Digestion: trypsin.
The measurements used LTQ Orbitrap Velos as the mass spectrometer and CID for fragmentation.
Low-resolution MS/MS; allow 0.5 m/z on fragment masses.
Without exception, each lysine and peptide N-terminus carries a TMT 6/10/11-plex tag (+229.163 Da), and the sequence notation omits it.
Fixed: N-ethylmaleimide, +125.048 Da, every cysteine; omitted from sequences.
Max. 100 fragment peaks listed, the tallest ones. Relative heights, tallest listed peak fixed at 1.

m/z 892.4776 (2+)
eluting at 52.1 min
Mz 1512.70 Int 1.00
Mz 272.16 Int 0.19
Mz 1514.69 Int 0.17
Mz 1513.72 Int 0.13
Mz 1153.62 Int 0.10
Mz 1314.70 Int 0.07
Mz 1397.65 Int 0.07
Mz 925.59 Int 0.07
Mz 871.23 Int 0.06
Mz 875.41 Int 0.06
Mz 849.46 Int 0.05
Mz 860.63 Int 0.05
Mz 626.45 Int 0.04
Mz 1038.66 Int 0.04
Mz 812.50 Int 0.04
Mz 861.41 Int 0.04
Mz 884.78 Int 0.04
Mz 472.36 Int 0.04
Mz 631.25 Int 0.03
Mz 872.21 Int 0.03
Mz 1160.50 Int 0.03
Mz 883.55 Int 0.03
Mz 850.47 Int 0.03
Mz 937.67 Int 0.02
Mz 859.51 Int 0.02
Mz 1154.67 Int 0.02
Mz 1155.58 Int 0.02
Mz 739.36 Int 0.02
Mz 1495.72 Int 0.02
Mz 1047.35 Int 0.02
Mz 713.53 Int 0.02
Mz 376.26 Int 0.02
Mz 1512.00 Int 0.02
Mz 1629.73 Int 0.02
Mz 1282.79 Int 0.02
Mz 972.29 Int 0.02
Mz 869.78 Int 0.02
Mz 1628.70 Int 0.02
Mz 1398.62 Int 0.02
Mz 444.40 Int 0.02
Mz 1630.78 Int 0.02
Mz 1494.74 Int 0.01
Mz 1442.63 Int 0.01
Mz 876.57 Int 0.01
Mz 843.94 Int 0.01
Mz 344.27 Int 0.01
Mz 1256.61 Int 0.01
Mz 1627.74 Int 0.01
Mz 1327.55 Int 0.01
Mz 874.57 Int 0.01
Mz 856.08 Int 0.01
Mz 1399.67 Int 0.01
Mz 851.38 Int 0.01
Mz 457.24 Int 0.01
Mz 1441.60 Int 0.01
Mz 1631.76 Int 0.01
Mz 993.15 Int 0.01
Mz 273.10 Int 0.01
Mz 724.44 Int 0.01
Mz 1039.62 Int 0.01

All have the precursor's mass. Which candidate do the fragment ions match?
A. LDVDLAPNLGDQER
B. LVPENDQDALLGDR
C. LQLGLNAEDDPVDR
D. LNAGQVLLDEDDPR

Final answer: D, LNAGQVLLDEDDPR. Ion types: b and y; matched: 2 for A, 3 for B, 2 for C and 16 for D.

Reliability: 0.99
Fragment matches: 1512.70 b12, 272.16 y2, 1513.72 b12 13C, 1153.62 b9, 1397.65 b11, 925.59 b7, 1038.66 b8, 812.50 b6, 631.25 y5, 883.55 prec-H2O^2, 859.51 y7, 1154.67 b9 13C, 1495.72 b12-NH3, 713.53 b5, 1398.62 b11 13C, 1494.74 b12-H2O, 1039.62 b8 13C